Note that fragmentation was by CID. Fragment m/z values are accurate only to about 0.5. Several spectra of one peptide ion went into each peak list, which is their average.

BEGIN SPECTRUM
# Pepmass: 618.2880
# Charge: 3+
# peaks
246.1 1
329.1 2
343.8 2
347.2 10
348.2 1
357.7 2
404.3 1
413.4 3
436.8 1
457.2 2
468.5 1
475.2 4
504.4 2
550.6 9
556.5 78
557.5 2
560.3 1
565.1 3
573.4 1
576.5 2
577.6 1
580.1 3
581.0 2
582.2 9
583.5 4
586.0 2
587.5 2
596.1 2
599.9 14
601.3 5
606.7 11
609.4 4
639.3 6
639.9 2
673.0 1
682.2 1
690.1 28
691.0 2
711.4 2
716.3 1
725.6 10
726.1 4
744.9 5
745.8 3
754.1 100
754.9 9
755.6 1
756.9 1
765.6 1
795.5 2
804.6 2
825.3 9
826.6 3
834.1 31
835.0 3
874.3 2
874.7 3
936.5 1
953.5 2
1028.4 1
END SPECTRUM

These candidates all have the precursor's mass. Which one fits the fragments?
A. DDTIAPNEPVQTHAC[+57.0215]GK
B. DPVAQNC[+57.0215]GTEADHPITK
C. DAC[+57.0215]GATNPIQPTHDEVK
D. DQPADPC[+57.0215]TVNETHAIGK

C, DAC[+57.0215]GATNPIQPTHDEVK. Series b and y, matched ions: 4 for A, 0 for B, 17 for C and 3 for D.

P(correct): 99%
Explained peaks: 347.2 b3, 413.4 y7²⁺, 475.2 b5, 550.6 y15-H2O³⁺ or y15-NH3³⁺, 556.5 y15³⁺, 580.1 y16³⁺, 582.2 y10²⁺, 609.4 y5-H2O, 639.3 y11²⁺, 690.1 y12²⁺ or b7, 725.6 y13²⁺, 744.9 y14-H2O²⁺, 754.1 y14²⁺, 825.3 y7, 834.1 y15²⁺